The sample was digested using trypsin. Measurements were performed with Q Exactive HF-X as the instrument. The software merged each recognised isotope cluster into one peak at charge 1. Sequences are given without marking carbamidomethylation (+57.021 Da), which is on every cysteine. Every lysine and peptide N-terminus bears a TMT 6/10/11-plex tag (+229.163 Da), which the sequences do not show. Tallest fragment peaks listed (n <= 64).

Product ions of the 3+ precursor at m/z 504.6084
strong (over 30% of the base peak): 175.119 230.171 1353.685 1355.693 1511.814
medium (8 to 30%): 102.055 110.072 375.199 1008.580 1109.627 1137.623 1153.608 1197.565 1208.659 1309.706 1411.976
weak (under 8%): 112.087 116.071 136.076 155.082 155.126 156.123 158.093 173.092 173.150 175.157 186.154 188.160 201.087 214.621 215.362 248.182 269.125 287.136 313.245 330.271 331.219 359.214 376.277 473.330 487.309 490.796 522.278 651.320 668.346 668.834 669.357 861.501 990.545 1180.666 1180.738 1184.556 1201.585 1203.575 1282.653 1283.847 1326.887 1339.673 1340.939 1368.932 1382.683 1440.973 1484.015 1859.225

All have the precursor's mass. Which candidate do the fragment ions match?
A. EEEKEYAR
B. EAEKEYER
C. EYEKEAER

C, EYEKEAER.

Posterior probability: 99%
Identified fragments:
102.06: immonium E
112.09: immonium R-NH3
136.08: immonium Y
158.09: y1-NH3
175.12: y1
230.17: tag ion
287.14: y2-NH3
331.22: a1
359.21: b1
375.20: y3
522.28: b2
651.32: b3
669.36: b7++
861.50: y5
990.55: y6
1008.58: b4
1109.63: a5
1137.62: b5
1153.61: y7
1180.67: a6
1208.66: b6
1511.81: precursor